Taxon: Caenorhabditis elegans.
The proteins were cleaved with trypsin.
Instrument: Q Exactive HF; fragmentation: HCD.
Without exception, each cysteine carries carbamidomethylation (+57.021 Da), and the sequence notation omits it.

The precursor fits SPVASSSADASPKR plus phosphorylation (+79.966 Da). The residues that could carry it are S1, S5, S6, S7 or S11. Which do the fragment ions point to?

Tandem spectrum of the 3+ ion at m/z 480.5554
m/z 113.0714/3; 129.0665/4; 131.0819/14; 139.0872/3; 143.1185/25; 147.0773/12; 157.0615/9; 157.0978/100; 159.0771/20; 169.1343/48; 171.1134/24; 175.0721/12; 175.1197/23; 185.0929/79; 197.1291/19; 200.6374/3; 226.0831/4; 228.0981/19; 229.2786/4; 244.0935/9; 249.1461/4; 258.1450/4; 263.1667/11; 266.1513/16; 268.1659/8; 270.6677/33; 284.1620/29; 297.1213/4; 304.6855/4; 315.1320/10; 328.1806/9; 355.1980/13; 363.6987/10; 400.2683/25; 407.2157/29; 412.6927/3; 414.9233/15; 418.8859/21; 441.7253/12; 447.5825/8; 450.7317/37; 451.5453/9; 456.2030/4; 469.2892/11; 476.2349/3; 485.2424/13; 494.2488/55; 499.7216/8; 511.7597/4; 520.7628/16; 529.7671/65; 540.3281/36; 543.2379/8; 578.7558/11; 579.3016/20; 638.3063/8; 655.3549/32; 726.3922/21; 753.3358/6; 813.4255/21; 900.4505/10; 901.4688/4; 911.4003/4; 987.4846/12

Localization to S11 is in line with y7++ at 412.6927, y5 at 638.3063 and y6 at 753.3358; localization to S7 is not. The signal assigned to y8++ at 456.2030, y5 at 638.3063 and y6 at 753.3358 is compatible with S11 and not with S6. The evidence from y9++ at 499.7216, y5 at 638.3063 and y6 at 753.3358 fits S11 and not S5. It sits on S11: SPVASSSADAS(ph)PKR.

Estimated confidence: almost certain, 99%
What each peak is: 157.0978 = a2; 185.0929 = b2; 529.7671 = y11-H3PO4++; 494.2488 = y10-H3PO4++; 169.1343 = int PV-CO; 450.7317 = y9-H3PO4++; 540.3281 = y5-H3PO4; 270.6677 = y5-H3PO4++; 655.3549 = y6-H3PO4; 284.1620 = b3; 407.2157 = y8-H3PO4++; 143.1185 = int VA-CO; 400.2683 = y3; 171.1134 = int VA; 175.1197 = y1; 813.4255 = y8-H3PO4; 726.3922 = y7-H3PO4; 159.0771 = int AS; 579.3016 = y12-H3PO4++; 197.1291 = int PV; 266.1513 = b3-H2O; 131.0819 = int AS-CO; 355.1980 = b4; 987.4846 = y10-H3PO4; 147.0773 = int SS-CO; 175.0721 = int SS; 578.7558 = y11++; 469.2892 = y4-H3PO4; 363.6987 = y7-H3PO4++; 900.4505 = y9-H3PO4; 451.5453 = y13+++; 328.1806 = y6-H3PO4++; 157.0615 = int SS-H2O; 268.1659 = int PVA; 543.2379 = y10++; 638.3063 = y5; 499.7216 = y9++; 753.3358 = y6; 258.1450 = int VAS; 456.2030 = y8++; 911.4003 = y8; 200.6374 = y3++; 412.6927 = y7++